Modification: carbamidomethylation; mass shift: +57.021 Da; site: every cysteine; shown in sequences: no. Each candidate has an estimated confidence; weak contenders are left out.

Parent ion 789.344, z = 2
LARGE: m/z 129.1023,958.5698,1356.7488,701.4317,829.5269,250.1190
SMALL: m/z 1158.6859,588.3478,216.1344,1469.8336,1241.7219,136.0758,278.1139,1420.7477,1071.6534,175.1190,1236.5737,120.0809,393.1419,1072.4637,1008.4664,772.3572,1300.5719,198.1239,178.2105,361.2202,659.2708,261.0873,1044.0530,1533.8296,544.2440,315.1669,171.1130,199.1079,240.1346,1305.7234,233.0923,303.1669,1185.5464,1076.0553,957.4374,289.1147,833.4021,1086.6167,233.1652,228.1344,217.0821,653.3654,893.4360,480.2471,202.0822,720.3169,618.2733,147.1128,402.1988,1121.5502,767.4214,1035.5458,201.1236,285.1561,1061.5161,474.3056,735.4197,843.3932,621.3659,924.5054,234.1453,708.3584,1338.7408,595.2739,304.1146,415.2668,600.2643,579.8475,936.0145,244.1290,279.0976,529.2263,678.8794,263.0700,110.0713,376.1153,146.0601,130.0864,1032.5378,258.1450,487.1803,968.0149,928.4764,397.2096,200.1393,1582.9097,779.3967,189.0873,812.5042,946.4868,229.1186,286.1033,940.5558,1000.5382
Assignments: y1-H2O = 129.10, a2 = 250.12, y2-H2O = 216.13, imm(Y) = 136.08, b2 = 278.11, y11-CH4SO = 1236.57, b3 = 393.14, y9 = 1072.46, y9-CH4SO = 1008.47, y6 = 772.36, y11 = 1300.57, y5 = 659.27, b2-NH3 = 261.09, y4 = 544.24, y10 = 1185.55, y8 = 957.44, y8-CH4SO = 893.44, y4-CH4SO = 480.25, y1 = 147.11, y10-CH4SO = 1121.55, y7 = 843.39, y2 = 234.15, y6-CH4SO = 708.36, y5-CH4SO = 595.27, b3-NH3 = 376.12, y1-NH3 = 130.09, y3 = 397.21, y7-CH4SO = 779.40
Candidate: NYDLDNALDM(ox)YSK
How sure: near certain, 99%
Theoretical neutral mass: 1576.6715 Da; Measured neutral mass: 1576.673 Da; Order not shown by the fragments: N1-Y2

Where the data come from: organism=Borreliella burgdorferi. Sample conditions: run type: fraction series; strain: B31-5A4; extract: total proteome, high pH reversed-phase fractionation; fraction: fraction 11.